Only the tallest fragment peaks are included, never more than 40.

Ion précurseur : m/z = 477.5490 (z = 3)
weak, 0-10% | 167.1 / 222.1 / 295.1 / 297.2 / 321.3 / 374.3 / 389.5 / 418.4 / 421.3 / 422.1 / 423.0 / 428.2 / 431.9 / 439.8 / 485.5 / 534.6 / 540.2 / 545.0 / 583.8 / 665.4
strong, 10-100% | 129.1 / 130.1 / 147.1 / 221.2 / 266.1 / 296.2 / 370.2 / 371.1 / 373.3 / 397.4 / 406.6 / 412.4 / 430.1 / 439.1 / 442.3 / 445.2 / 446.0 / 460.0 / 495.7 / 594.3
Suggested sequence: S(+79.97)PVKAEAKS(+79.97)PEK
How sure: almost certain
Modifications: phosphorylation on S1 and phosphorylation on S9 | Formula: C55H97N15O25P2 | Monoisotopic mass: 1429.6255 Da | Precursor error: -0.2 ppm | Share of listed intensity explained: 50% | Bonds covered: 6 of 11 | Protein match: Neurofilament heavy polypeptide (NEFH, P12036) | Species: Homo sapiens
Labelled peaks: y1 at 147.1 | y3 at 373.3 | y4 at 540.2 | y6²⁺ at 370.2 | y9²⁺ at 534.6 | y10²⁺ at 583.8 | y1-H2O at 129.1 | y4-H3PO4 at 442.3 | y8-H3PO4²⁺ at 421.3 | y9-H3PO4²⁺ at 485.5 | b2-H3PO4 at 167.1 | b3-H3PO4 at 266.1 | b7-H3PO4 at 665.4 | b8-H3PO4²⁺ at 397.4 | parent-H3PO4³⁺ at 445.2 | y3 iso1 at 374.3

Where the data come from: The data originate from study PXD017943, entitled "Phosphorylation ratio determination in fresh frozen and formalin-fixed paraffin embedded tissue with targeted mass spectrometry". Species of origin: Homo sapiens. Conditions of this sample: material: fresh frozen brain tissue; clinical group: normal brain. The instrument used was Orbitrap Fusion Lumos. The fragment scans are low resolution (about ±0.5 m/z).